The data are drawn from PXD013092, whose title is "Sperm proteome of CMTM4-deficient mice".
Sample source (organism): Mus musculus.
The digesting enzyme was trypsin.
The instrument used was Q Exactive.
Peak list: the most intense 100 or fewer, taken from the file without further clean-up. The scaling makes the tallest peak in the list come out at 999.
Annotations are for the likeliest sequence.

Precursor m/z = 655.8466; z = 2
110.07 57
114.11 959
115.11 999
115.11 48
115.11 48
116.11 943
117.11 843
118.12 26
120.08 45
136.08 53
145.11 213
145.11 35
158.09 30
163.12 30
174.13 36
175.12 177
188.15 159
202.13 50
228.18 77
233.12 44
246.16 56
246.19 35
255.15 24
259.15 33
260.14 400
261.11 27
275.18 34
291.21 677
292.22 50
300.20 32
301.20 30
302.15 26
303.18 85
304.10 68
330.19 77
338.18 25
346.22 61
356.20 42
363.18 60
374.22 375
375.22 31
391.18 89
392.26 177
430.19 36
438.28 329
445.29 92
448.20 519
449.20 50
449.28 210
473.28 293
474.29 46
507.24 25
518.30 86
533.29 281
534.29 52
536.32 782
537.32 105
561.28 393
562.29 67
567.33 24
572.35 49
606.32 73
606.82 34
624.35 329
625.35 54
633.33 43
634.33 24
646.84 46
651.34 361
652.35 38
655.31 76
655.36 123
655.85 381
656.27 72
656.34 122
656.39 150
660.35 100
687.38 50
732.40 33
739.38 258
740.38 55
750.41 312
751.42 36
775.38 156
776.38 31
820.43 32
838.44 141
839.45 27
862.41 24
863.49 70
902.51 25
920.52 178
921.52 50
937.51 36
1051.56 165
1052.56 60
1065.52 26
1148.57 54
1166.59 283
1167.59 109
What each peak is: reporter (114.11), reporter (115.11), reporter (115.11), reporter (115.11), reporter (116.11), reporter (117.11), reporter iso1 (118.12), whole tag (145.11), b1 (260.14), y1 (291.21), y1 iso1 (292.22), internal-MGL (302.15), a2 (363.18), b2 (391.18), y2 (392.26), b3-H2O (430.19), b3 (448.20), b3 iso1 (449.20), y3 (449.28), y4-H2O (518.30), a4 (533.29), a4 iso1 (534.29), y4 (536.32), y4 iso1 (537.32), b4 (561.28), b4 iso1 (562.29), y5-H2O (633.33), p-H2O++ (646.84), y5 (651.34), y5 iso1 (652.35), p++ (655.85), b5 (660.35), y6-H2O (732.40), y6 (750.41), y6 iso1 (751.42), b6 (775.38), b6 iso1 (776.38), b7 (862.41), y7 (863.49), y8-H2O (902.51), y8 (920.52), y8 iso1 (921.52), y9 (1051.56), y9 iso1 (1052.56)
Rank 1: (itraq4)-DMGLVN(deam)SGTK(itraq4)
How sure: firm, 99%
Modified residues: an iTRAQ 4-plex tag on the N-terminus, deamidation on N6 and an iTRAQ 4-plex tag on K10
Elemental formula: C49[13C]6H95N13[15N]2O19S
Monoisotopic mass: 1309.6791 Da
Mass error: -0.4 ppm
Explained intensity: 68%
Bonds covered: 9 of 9
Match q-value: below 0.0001
From protein: Disintegrin and metalloproteinase domain-containing protein 7 (Adam7, O35227)
Position in protein: 599-608
Protein's organism: Mus musculus
Observed mass: 1309.679 Da